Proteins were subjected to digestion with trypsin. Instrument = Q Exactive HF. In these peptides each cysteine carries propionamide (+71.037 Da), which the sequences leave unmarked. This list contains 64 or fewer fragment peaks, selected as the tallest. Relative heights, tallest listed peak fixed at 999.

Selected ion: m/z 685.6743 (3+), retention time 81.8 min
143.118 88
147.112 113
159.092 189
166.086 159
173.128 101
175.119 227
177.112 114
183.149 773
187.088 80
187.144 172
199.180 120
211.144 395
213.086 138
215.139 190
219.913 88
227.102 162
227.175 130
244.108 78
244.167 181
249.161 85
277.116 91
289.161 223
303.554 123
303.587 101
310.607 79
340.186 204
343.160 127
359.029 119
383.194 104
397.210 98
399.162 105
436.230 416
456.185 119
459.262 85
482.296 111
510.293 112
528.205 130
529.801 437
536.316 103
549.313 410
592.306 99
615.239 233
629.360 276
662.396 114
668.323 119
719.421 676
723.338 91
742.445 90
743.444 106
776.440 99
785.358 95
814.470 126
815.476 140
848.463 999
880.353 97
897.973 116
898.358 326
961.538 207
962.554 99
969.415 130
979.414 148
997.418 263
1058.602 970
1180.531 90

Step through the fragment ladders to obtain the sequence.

The 3+ precursor ion, m/z 685.6743, has neutral mass 2054.001 Da.

The y ladder begins at 19.018 (water plus a proton) and is read from the C-terminus:
y1 175.119: +156.101 = R
y? 289.161: +114.042 = a gap consistent with N, or G + G
y? 436.230: +147.069 = F
y? 549.313: +113.083 = L/I
y? 662.396: +113.083 = L/I
y? 719.421: +57.025 = G
y? 848.463: +129.042 = E
y? 961.538: +113.075 = L/I
y? 1058.602: +97.064 = P
What is left from the last y ion to MH+: 996.41 = a gap (residues unknown)

The b ladder begins at 1.007 (a proton) and is read from the N-terminus:
b2 213.086: +212.079 = perhaps D + P (order unknown)
b3 399.162: +186.076 = W
b4 528.205: +129.043 = E
b5 615.239: +87.034 = S
b? 898.358: +283.119 = perhaps P + W (order unknown)
b? 997.418: +99.060 = V

Reading, N- to C-terminus: <212.079>WES<283.119>VPLEGLLF<114.042>R (unresolved stretches are given as masses). Any L could be I.

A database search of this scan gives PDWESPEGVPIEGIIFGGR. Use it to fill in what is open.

- PD: calculated 212.080, observed 212.079
- PEG: calculated 283.117, observed 283.119
- GG: calculated 114.043, observed 114.042
Its calculated mass is 2054.011 Da, and the precursor gives 2054.001.

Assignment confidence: near certain
Peaks accounted for: imm W = 159.09, y1 = 175.12, internal PI-CO = 183.15, internal II-CO = 199.18, internal PI = 211.14, b2 = 213.09, internal PE = 227.10, internal II = 227.18, y3 = 289.16, internal PIE = 340.19, internal PEGV = 383.19, internal PIEG = 397.21, b3 = 399.16, y4 = 436.23, internal PIEGI = 510.29, b4 = 528.21, y10(2+) = 529.80, y5 = 549.31, b5 = 615.24, y6 = 662.40, y7 = 719.42, y8 = 848.46, b8-H2O = 880.35, b8 = 898.36, y9 = 961.54, b9-H2O = 979.41, b9 = 997.42, y10 = 1058.60